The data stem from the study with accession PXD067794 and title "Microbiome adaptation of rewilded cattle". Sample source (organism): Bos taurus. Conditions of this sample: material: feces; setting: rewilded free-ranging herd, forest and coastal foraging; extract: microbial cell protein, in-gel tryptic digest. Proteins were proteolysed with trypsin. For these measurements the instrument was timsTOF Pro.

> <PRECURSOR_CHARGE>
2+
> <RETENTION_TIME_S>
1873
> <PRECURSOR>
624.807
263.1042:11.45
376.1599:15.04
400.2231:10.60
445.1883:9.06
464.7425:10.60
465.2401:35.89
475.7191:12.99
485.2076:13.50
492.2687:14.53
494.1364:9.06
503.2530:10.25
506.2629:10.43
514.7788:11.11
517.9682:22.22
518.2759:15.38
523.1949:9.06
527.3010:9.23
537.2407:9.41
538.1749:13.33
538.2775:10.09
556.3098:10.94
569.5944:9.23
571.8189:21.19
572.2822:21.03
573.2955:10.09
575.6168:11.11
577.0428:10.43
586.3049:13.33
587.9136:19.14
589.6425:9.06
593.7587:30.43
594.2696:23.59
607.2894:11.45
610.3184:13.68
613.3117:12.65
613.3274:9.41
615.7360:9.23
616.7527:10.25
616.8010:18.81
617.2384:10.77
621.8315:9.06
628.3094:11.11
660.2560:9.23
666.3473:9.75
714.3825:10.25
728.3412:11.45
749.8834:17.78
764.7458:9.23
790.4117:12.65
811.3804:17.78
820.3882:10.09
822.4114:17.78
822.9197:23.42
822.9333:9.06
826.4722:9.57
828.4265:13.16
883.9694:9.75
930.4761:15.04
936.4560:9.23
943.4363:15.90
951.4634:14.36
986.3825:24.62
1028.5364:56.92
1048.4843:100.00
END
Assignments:
y9 1048.4843
b4 445.1883
b6 714.3825
b7 828.4265
b8^2 465.2401
b9 1028.5364
b9^2 514.7788
b10^2 572.2822
b7-17 811.3804
b9-17^2 506.2629
First choice: SIEDLRNTVDS
Est. probability: 99%
Other possibilities: -
Formula: C50H85N15O22; Theoretical neutral mass: 1247.5994 Da; Matched intensity: 29%; Species: Bos taurus; Termini: one end was not made by the enzyme; Order not fixed by the main ion series: S1-I2, E3-D4, L5-R6